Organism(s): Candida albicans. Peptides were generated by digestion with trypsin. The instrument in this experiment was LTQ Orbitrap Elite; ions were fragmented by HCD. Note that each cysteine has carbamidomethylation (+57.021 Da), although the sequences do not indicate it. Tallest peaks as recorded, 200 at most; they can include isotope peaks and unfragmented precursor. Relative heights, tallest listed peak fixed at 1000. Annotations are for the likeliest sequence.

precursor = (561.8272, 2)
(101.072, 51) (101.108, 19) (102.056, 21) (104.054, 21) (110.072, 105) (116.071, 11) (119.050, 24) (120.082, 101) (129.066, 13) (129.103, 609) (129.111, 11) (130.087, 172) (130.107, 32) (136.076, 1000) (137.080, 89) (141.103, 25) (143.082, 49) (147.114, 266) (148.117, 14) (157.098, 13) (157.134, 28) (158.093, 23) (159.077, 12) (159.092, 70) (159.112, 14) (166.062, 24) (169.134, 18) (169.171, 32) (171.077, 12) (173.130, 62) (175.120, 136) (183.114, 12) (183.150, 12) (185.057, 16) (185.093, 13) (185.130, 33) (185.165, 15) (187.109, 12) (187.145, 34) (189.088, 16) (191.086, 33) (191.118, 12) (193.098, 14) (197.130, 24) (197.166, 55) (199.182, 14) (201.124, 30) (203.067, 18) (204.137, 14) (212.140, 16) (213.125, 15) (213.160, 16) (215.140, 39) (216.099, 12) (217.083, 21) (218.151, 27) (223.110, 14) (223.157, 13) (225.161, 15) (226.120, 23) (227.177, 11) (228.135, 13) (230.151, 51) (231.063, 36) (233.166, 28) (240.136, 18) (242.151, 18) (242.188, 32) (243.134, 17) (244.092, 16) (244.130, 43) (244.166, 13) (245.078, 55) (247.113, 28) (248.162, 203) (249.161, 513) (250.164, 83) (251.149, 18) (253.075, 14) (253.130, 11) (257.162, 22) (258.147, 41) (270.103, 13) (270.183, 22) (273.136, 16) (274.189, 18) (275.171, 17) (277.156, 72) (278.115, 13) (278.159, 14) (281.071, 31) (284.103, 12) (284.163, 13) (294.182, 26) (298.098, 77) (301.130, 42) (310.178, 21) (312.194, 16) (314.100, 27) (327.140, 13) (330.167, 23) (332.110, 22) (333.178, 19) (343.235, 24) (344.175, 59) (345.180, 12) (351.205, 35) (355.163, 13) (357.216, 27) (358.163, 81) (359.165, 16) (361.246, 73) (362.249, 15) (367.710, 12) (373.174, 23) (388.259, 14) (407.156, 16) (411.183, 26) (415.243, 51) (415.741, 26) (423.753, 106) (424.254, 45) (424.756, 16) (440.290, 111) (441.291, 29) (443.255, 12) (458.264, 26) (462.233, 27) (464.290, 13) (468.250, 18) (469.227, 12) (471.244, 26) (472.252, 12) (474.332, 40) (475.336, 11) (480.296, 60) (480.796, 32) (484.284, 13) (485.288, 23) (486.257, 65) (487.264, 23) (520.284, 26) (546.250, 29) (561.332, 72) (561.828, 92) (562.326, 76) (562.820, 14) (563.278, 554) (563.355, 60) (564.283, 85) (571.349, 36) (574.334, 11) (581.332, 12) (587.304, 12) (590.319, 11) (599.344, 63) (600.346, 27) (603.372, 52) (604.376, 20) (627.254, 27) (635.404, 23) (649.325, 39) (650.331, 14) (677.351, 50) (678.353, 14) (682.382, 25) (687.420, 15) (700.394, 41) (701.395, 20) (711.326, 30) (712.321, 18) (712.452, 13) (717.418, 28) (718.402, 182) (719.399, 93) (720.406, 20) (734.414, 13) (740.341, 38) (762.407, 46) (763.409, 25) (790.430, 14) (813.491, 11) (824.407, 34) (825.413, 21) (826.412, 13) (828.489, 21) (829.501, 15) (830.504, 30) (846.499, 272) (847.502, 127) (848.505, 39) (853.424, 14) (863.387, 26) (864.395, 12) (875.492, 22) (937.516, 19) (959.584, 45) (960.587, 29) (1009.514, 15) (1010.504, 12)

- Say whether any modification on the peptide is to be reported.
  No, none.

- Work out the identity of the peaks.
  y1 at 147.114, y2 at 248.162, y3 at 361.246, y4 at 474.332, y5 at 603.372, y6 at 718.402, y7 at 846.499, y7^2+ at 423.753, y8 at 959.584, y8^2+ at 480.296, b2 at 277.156, b4 at 520.284, b5 at 649.325, b6 at 762.407, b7 at 875.492, y1-H2O at 129.103, y1-NH3 at 130.087, y2-H2O at 230.151, y3-H2O at 343.235, y6-H2O at 700.394, y7-H2O at 828.489, y7-NH3^2+ at 415.243, a2 at 249.161, a6 at 734.414, a7 at 847.502, precursor^2+ at 561.828, int(LT-CO) at 187.145, int(LT-H2O) at 197.130, int(IL-CO) at 199.182, int(LT) at 215.140, int(DE-CO) at 217.083, int(IL) at 227.177, int(LK) at 242.188, int(EI) at 243.134, int(KD) at 244.130, int(DE) at 245.078, int(KDE-H2O) at 355.163, int(LKD) at 357.216, int(DEI) at 358.163, int(KDE) at 373.174, int(DEIL) at 471.244, int(LKDE) at 486.257, immonium K at 101.108, immonium E at 102.056, immonium Y at 136.076, y1-H2O M+1 at 130.107, immonium Y M+1 at 137.080, y1 M+1 at 148.117, a2 M+1 at 250.164, b2 M+1 at 278.159, int(DEI) M+1 at 359.165, y3 M+1 at 362.249, y7-NH3^2+ M+1 at 415.741, y7^2+ M+1 at 424.254, y7^2+ M+2 at 424.756, int(DEIL) M+1 at 472.252, y4 M+1 at 475.336, y8^2+ M+1 at 480.796, int(LKDE) M+1 at 487.264, precursor^2+ M+1 at 562.326, y5 M+1 at 604.376, b5 M+1 at 650.331, y6-H2O M+1 at 701.395, y6 M+1 at 719.399, y6 M+2 at 720.406, b6 M+1 at 763.409, a7 M+1 at 848.505, y8 M+1 at 960.587

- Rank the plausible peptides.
  YLKDEILTK, 99%

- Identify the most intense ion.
  What appears at m/z 136.076 is immonium Y, namely the immonium ion of tyrosine.

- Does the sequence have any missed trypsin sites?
  1 missed: after K3.